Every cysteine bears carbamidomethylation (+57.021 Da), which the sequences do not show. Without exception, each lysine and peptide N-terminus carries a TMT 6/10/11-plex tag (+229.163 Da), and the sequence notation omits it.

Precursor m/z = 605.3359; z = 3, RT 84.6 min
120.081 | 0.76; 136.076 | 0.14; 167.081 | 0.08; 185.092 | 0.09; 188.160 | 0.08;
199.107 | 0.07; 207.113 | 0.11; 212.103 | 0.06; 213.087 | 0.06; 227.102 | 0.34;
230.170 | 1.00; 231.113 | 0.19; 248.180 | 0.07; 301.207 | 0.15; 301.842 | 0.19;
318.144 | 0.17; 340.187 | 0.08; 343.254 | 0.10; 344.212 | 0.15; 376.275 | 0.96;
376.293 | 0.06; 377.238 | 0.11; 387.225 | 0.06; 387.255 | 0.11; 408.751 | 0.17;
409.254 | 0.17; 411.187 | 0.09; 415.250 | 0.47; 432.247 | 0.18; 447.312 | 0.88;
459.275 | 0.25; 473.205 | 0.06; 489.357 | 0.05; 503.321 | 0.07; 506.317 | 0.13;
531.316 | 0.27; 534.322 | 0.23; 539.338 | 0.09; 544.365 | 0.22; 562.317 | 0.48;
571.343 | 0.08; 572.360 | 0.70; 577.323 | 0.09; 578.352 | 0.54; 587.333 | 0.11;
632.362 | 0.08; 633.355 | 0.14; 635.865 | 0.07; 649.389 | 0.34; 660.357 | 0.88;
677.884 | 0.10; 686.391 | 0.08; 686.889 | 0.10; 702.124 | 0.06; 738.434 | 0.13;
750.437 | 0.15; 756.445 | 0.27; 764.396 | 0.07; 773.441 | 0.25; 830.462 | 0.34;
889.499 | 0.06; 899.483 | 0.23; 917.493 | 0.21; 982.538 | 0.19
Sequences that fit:
  AMVELGSFTAMAK - almost certain
Modifications: only the fixed ones
Elemental formula: C75[13C]8H138N16[15N]2O22S2
Calculated mass: 1812.9884 Da
Share of listed intensity explained: 52%
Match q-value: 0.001
Neutral mass: 1812.986 Da
Ion assignments: 120.081 is immonium F, 230.170 is intact tag, 301.207 is b1+, 376.275 is y1+, 432.247 is b2+, 447.312 is y2+, 503.321 is a3+, 531.316 is b3+, 578.352 is y3+, 632.362 is y4-NH3+, 649.389 is y4+, 660.357 is b4+, 750.437 is y5+, 773.441 is b5+, 830.462 is b6+, 889.499 is a7+, 899.483 is b7-H2O+, 917.493 is b7+

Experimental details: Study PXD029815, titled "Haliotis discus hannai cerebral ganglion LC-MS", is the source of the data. Organism: Haliotis discus hannai. The study asks why abalone movement behaviour differs between day and night. Cerebral ganglia of Haliotis discus hannai were collected at midnight (group D) and noon (group L) and compared by TMT quantitative proteomics; the labelled peptide mix was fractionated into 10 fractions, each run once. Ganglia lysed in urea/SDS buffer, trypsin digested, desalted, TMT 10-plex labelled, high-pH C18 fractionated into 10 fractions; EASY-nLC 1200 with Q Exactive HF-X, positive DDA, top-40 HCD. Recorded for this sample: run type: fraction series; material: cerebral ganglion; time of day: 00:00 (group D) and 12:00 (group L) mixed in TMT set. Enzymatic digestion was performed using trypsin. Fragmentation used: HCD.